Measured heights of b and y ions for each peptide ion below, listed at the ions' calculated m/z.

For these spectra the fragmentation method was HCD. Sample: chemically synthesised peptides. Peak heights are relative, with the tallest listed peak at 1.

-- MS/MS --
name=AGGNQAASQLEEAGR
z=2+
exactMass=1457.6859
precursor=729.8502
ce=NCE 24
129.066 , 0.018 [b2]
175.119 , 0.044 [y1]
232.140 , 0.234 [y2]
300.130 , 0.196 [b4]
303.178 , 0.199 [y3]
428.189 , 0.261 [b5]
432.220 , 0.232 [y4]
499.226 , 0.301 [b6]
561.263 , 0.309 [y5]
570.263 , 0.224 [b7]
580.289 , 0.038 [y11 2+]
637.310 , 0.051 [y12 2+]
657.295 , 0.069 [b8]
665.821 , 0.094 [y13 2+]
674.347 , 0.292 [y6]
694.332 , 0.052 [y14 2+]
785.354 , 0.087 [b9]
802.405 , 0.227 [y7]
889.437 , 0.864 [y8]
898.438 , 0.103 [b10]
960.474 , 1.000 [y9]
1027.480 , 0.088 [b11]
1031.512 , 0.773 [y10]
1156.523 , 0.080 [b12]
1159.570 , 0.124 [y11]
1227.560 , 0.077 [b13]
1284.582 , 0.017 [b14]

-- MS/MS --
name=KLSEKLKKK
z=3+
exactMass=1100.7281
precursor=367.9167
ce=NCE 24
147.113 , 0.068 [y1]
258.697 , 0.075 [y4 2+]
322.745 , 0.060 [y5 2+]
403.303 , 0.077 [y3]
430.782 , 0.331 [y7 2+]
458.261 , 0.050 [b4]
478.319 , 0.307 [b8 2+]
487.324 , 1.000 [y8 2+]
516.387 , 0.088 [y4]
586.356 , 0.044 [b5]
827.535 , 0.055 [b7]

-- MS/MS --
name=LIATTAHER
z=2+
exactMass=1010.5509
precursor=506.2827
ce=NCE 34
175.119 , 0.195 [y1]
227.175 , 0.236 [b2]
298.213 , 0.040 [b3]
304.162 , 0.016 [y2]
307.156 , 0.019 [y5 2+]
357.680 , 0.065 [y6 2+]
393.199 , 0.104 [y7 2+]
441.220 , 0.062 [y3]
449.741 , 0.045 [y8 2+]
512.258 , 0.097 [y4]
613.305 , 0.154 [y5]
714.353 , 0.260 [y6]
785.390 , 1.000 [y7]